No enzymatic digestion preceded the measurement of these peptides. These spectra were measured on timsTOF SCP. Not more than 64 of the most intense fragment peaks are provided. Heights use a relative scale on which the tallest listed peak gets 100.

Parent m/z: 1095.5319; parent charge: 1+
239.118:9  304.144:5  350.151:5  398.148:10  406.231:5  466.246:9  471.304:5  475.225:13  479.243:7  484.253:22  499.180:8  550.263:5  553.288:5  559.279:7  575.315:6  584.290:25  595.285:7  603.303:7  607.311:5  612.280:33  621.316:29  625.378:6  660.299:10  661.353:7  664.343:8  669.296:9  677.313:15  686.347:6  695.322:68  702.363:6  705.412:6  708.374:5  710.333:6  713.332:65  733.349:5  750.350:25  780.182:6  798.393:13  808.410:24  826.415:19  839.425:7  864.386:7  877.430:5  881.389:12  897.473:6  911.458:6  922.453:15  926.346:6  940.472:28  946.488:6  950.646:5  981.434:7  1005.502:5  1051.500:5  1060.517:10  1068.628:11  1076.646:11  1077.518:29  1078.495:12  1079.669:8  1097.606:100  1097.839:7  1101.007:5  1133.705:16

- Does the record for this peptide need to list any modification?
  No modifications to list.

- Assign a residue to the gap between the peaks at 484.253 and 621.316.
  The residue mass of histidine (H) is 137.059, which matches the gap of 137.063.

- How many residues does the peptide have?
  Length: 9 residues.

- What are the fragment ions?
  239.118 is int(HT), 398.148 is int(MEH), 466.246 is y4-H2O, 475.225 is b4, 484.253 is y4, 584.290 is a5, 603.303 is y5-H2O, 612.280 is b5, 621.316 is y5, 695.322 is b6-H2O, 713.332 is b6, 733.349 is y6-NH3, 750.350 is y6, 808.410 is b7-H2O, 826.415 is b7, 864.386 is y7-NH3, 881.389 is y7, 922.453 is b8-H2O, 940.472 is b8, 1077.518 is prec-H2O, 1078.495 is prec-NH3

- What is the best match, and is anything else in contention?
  {"TIMEHTLNH": "99%"}